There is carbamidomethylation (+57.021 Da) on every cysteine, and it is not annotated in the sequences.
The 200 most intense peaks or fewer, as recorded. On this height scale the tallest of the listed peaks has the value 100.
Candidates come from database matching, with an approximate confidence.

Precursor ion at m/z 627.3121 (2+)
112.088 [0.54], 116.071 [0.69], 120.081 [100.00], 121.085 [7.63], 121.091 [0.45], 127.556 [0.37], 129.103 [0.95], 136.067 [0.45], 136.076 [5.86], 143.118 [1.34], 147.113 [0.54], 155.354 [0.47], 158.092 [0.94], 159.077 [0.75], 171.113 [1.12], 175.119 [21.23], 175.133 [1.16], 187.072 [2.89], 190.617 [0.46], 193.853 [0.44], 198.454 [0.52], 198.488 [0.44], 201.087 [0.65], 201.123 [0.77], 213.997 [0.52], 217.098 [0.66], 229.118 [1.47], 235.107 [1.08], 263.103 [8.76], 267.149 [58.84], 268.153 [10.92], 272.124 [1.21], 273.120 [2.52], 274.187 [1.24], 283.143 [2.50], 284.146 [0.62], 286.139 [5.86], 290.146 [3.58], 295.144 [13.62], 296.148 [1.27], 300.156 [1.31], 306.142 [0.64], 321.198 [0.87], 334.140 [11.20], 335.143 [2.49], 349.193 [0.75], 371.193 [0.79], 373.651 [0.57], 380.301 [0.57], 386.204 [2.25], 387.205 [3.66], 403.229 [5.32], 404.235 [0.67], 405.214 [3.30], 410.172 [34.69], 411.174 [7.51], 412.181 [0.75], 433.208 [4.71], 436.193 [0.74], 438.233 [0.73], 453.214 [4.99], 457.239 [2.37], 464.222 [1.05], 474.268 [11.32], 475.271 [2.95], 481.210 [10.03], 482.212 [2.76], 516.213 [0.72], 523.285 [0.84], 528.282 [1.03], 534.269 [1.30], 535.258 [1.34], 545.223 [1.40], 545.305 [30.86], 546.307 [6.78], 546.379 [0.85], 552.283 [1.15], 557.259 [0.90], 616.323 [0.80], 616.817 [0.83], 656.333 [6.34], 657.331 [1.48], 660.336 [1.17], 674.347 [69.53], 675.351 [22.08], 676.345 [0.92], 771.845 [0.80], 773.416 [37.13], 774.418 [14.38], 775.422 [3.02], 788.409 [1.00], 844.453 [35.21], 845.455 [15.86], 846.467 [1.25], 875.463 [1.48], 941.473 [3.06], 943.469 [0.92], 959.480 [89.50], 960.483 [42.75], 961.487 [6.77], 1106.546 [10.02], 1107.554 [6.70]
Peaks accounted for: 175.119 [y1 +R], 290.146 [y2 +D], 403.229 [y3 +L], 474.268 [y4 +A], 545.305 [y5 +A], 674.347 [y6 +E], 773.416 [y7 +V], 844.453 [y8 +A], 959.480 [y9 +D], 1106.546 [y10 +F], 295.144 [b2 +FF], 410.172 [b3 +D], 481.210 [b4 +A], 158.092 [y1-NH3], 273.120 [y2-NH3], 386.204 [y3-NH3], 457.239 [y4-NH3], 528.282 [y5-NH3], 656.333 [y6-H2O], 941.473 [y9-H2O], 267.149 [a2], 453.214 [a4], 143.118 [internal AV-CO], 159.077 [internal DA-CO], 171.113 [internal AV], 187.072 [internal DA], 201.087 [internal EA], 201.123 [internal VE-CO], 229.118 [internal VE], 235.107 [internal FD-CO], 263.103 [internal FD], 272.124 [internal EAA], 286.139 [internal DAV], 300.156 [internal AVE], 334.140 [internal FDA], 371.193 [internal AVEA], 433.208 [internal FDAV], 112.088 [imm R-NH3], 120.081 [imm F], 121.085 [imm F 13C], 268.153 [a2 13C], 296.148 [b2 13C], 335.143 [internal FDA 13C], 404.235 [y3 13C], 411.174 [b3 13C], 412.181 [b3 13C2], 475.271 [y4 13C], 482.212 [b4 13C], 546.307 [y5 13C], 657.331 [y6-H2O 13C], 675.351 [y6 13C], 774.418 [y7 13C], 775.422 [y7 13C2], 845.455 [y8 13C], 960.483 [y9 13C], 961.487 [y9 13C2], 1107.554 [y10 13C]
Proposed peptide: FFDAVEAALDR
Chance of being right: 0.99
Could also be: none
Modified residues: none | Chemical formula: C57H84N14O18 | Monoisotopic mass: 1252.6088 Da | Error: +0.7 ppm | Explained intensity: 94% | Bonds covered: 10 of 10 | Protein: Ceramide transfer protein (CERT1, Q9Y5P4) | Stretches of unproven order: none

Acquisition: Taxonomy: Homo sapiens. Ion dissociation was performed by HCD.